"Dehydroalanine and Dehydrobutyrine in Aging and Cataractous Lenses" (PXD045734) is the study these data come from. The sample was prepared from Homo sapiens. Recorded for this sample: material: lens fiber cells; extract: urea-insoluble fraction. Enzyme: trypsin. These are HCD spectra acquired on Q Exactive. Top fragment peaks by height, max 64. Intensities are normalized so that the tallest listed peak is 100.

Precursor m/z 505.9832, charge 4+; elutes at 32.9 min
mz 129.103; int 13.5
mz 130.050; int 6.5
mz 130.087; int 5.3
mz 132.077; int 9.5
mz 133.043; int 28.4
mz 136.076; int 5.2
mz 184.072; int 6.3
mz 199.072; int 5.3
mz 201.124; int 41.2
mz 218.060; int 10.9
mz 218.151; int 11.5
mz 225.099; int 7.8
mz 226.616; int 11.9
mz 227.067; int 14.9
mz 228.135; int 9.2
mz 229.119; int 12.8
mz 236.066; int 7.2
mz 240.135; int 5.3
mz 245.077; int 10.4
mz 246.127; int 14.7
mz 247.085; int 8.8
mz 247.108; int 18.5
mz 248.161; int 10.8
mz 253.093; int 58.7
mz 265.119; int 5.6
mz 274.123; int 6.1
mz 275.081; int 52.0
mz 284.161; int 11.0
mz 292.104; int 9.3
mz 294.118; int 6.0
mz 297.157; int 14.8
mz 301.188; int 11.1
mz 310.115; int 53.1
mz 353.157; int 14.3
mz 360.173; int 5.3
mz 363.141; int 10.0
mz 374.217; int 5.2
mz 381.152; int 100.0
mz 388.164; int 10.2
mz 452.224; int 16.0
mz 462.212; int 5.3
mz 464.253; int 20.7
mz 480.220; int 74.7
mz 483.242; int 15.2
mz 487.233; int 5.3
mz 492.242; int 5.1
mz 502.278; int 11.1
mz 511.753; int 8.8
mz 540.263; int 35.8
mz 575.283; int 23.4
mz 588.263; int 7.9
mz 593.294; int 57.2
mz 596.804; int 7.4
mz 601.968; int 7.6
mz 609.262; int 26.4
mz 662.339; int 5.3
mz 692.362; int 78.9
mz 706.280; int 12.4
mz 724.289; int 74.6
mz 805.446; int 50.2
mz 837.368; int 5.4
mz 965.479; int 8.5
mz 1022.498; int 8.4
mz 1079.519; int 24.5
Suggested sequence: no confident match
Measured neutral mass: 2019.904 Da